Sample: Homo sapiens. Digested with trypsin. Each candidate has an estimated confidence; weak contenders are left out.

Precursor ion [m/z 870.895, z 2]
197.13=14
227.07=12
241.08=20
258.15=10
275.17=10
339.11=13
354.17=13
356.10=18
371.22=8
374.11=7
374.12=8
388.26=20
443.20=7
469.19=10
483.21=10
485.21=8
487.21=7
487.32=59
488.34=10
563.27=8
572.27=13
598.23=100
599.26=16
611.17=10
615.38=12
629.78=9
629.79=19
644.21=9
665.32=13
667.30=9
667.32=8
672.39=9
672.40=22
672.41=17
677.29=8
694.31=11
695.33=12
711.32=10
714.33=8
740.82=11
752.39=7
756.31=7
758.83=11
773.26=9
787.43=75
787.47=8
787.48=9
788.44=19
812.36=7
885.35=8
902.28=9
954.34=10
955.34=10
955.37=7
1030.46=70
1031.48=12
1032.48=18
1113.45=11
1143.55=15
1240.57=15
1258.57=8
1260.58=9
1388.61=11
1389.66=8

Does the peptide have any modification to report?
Yes, as follows: cyclisation to pyroglutamate on the N-terminus and phosphorylation on Y7.

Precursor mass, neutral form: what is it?
It comes to 1739.775 Da, via (m/z − 1.00728) × 2.

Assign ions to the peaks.
y2 275.17
y3 388.26
y4 487.32
y5 615.38
y6 672.40
y7 787.43
y8 1030.46
y9 1143.55
y9²⁺ 572.27
y10 1258.57
y10²⁺ 629.79
y11²⁺ 694.31
y12²⁺ 758.83
b3 354.17
b4 483.21
b5 598.23
b6 711.32
b7 954.34
y2-NH3 258.15
y3-NH3 371.22
y9-H2O²⁺ 563.27
y10-H2O 1240.57
a2 197.13
int(EED) 374.12

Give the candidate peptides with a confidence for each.
(-17.03)-QLEEDLY(+79.97)DGQVLQK
Reliability: 0.99

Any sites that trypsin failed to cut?
Count: 0.

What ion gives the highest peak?
m/z 598.23 is identified as b5, representing the first 5 residues (QLEED), charge 1+.

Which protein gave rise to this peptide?
Beta-parvin (PARVB, Q9HBI1), residues 110 to 123.

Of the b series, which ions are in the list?
b3, b4, b5, b6 and b7.